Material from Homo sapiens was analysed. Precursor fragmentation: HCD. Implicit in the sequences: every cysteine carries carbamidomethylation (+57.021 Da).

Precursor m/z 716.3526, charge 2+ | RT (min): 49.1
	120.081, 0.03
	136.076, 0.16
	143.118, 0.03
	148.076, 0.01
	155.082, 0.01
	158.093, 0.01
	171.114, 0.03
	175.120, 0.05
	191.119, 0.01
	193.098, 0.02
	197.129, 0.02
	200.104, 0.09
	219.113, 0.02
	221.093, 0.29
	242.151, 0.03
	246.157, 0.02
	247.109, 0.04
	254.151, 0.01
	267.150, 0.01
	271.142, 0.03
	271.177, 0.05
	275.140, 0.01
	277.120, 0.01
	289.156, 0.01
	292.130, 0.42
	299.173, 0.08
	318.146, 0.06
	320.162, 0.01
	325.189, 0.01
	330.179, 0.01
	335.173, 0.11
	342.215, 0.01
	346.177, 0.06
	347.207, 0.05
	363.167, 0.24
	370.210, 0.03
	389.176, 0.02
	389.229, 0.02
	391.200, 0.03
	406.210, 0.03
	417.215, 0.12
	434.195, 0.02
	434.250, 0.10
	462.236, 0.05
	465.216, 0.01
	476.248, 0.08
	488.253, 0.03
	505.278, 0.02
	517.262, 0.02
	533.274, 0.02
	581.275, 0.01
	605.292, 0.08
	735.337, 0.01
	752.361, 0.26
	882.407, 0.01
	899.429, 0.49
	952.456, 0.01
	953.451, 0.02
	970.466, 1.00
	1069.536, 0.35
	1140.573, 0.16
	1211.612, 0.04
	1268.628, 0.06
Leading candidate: YGAAVAFFEETAR
Certainty: near certain
Precursor mass error: +5.3 ppm
Explained intensity: 84%
Order taken from the database: none
Interpreted peaks:
970.47,y8
899.43,y7
292.13,b3
1069.54,y9
221.09,b2
752.36,y6
363.17,b4
136.08,immonium Y
1140.57,y10
335.17,a4
200.10,int GAA
605.29,y5
299.17,int GAAV
476.25,y4
1268.63,y12
175.12,y1
347.21,y3
462.24,b5
1211.61,y11
242.15,int AAV
143.12,int AV-CO
171.11,int AV
120.08,immonium F
193.10,a2
505.28,a6
533.27,b6
246.16,y2
953.45,y8-H2O M+1
219.11,int AF
952.46,y8-H2O
277.12,int FE
735.34,y6-NH3
158.09,y1-NH3
330.18,y3-NH3
191.12,int AF-CO
882.41,y7-NH3